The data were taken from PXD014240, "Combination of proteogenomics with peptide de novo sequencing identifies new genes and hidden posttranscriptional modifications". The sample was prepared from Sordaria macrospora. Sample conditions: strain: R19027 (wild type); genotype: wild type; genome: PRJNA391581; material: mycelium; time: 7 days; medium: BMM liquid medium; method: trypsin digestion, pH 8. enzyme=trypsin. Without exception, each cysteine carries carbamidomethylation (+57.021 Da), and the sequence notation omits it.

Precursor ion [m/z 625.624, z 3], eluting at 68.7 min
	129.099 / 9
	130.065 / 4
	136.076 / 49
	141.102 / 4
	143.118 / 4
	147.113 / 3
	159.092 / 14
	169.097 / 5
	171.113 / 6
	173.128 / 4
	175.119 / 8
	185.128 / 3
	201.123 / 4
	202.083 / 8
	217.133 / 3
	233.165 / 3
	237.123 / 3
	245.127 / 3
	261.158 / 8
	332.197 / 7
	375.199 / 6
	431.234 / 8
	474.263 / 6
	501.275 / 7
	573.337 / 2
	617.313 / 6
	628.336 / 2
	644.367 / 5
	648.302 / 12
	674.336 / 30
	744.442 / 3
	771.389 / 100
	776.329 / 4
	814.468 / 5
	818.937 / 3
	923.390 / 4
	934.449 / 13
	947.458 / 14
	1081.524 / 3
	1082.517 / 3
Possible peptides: {"YTGGQTWFYPGWNAAR": 0.90}
PTMs: none
Elemental formula: C89H115N23O23
Monoisotopic mass: 1873.8536 Da
Bond coverage: 7 of 15
Taxon: Sordaria macrospora
Residues whose order the peaks leave open: Y1-W7, N13-A15
Fragment annotation: 175.119 is y1, 431.234 is y4, 617.313 is y5, 674.336 is y6, 771.389 is y7, 934.449 is y8, 1081.524 is y9, 776.329 is b7-H2O, 923.390 is b8-H2O, 237.123 is a2, 136.076 is Imm-Y, 159.092 is Imm-W
Probable second peptide in the scan: AHGGPIDIEGIAVAVVNNK, charge 3, m/z 625.34; its peaks: 147.113 is y1, 375.199 is y3, 474.263 is y4, 573.337 is y5, 644.367 is y6, 947.458 is b10